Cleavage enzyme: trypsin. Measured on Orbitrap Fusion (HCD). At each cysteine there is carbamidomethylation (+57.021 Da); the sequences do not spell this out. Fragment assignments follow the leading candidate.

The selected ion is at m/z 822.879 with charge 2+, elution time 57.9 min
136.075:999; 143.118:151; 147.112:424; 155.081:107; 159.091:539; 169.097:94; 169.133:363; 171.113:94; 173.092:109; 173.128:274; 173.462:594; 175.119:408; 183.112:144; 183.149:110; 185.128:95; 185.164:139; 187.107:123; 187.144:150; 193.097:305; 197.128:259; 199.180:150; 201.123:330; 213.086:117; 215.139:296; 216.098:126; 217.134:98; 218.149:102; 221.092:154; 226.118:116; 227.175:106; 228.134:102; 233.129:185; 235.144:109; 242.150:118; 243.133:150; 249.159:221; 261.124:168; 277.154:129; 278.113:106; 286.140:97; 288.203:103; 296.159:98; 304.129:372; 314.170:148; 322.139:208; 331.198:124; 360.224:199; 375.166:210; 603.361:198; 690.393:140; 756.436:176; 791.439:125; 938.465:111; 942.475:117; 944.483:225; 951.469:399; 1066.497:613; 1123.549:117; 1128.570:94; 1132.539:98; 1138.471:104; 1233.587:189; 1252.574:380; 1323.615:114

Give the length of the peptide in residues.
14 residues.

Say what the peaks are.
175.119 [y1 +R], 288.203 [y2 +L], 603.361 [y5 +PAF], 690.393 [y6 +S], 791.439 [y7 +T], 951.469 [y8 +C], 1066.497 [y9 +D], 1252.574 [y10 +W], 1323.615 [y11 +A], 221.092 [b2 +GY], 322.139 [b3 +T], 304.129 [b3-H2O], 375.166 [b4-H2O], 193.097 [a2], 155.081 [TA-H2O internal], 169.097 [PA internal], 173.092 [TA internal], 286.140 [TSP internal], 136.075 [imm Y], 159.091 [imm W]

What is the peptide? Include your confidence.
* GYTAWDCTSPAFLR: very high

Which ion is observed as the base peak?
The ion imm Y accounts for m/z 136.075: the immonium ion of tyrosine.